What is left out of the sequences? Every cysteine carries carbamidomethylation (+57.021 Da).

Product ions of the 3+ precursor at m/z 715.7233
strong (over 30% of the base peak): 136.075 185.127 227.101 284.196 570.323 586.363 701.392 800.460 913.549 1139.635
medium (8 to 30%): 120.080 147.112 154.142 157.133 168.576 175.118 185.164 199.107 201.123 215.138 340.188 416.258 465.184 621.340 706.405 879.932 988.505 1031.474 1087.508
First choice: IAVIGGGSSYTPELVDGLIQR, probability 90%
Mods: none
Chemical formula: C95H157N25O31
Precursor mass error: +0.2 ppm
Explained intensity: 74%
Cleavages seen: 9 of 20
Precursor neutral mass: 2144.148 Da
Order not shown by the fragments: I1-A2, I4-T11, P12-E13, G17-L18, I19-Q20
Assigned peaks:
y10	1139.64
y6	701.39
y7	800.46
y5	586.36
b2	185.13
b3	284.20
int PE	227.10
y10(2+)	570.32
y8	913.55
Imm-Y	136.08
int TP	199.11
y1	175.12
y3	416.26
b11-H2O	988.51
a2	157.13

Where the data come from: Protease used: trypsin. The mass spectrometer used was Orbitrap Exploris 480, with HCD as the fragmentation method.